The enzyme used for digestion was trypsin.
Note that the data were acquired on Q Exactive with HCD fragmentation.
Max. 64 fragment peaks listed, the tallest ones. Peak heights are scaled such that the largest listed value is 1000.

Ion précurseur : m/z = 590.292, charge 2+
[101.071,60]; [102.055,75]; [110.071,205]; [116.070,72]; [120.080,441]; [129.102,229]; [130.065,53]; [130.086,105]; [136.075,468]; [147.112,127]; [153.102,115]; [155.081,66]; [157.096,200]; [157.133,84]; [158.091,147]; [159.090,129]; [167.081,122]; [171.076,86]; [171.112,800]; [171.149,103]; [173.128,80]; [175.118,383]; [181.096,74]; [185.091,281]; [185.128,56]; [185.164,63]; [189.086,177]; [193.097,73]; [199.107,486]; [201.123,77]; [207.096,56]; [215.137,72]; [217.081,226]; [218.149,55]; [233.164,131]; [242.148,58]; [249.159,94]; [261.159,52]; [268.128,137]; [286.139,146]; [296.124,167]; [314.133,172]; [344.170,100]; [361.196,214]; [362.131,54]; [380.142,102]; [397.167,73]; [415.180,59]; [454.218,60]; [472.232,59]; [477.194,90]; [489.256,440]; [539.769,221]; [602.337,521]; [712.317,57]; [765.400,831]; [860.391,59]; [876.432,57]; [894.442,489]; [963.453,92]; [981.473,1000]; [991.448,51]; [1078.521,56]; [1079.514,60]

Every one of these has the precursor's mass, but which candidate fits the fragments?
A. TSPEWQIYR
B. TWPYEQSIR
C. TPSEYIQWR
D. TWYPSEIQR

It's C: TPSEYIQWR. Per candidate, the matched b and y ions number 8 for A, 3 for B, 12 for C and 3 for D.

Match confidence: confident, 99%
Labelled peaks: 175.118 is y1, 361.196 is y2, 489.256 is y3, 602.337 is y4, 765.400 is y5, 894.442 is y6, 981.473 is y7, 1078.521 is y8, 539.769 is y8++, 199.107 is b2, 286.139 is b3, 415.180 is b4, 158.091 is y1-NH3, 344.170 is y2-NH3, 472.232 is y3-NH3, 876.432 is y6-H2O, 181.096 is b2-H2O, 268.128 is b3-H2O, 397.167 is b4-H2O, 171.112 is a2, 157.096 is int PS-CO, 167.081 is int PS-H2O, 185.091 is int PS, 189.086 is int SE-CO, 217.081 is int SE, 242.148 is int IQ, 296.124 is int PSE-H2O, 314.133 is int PSE, 362.131 is int SEY-H2O, 380.142 is int SEY, 477.194 is int PSEY, 101.071 is imm Q, 102.055 is imm E, 136.075 is imm Y, 159.090 is imm W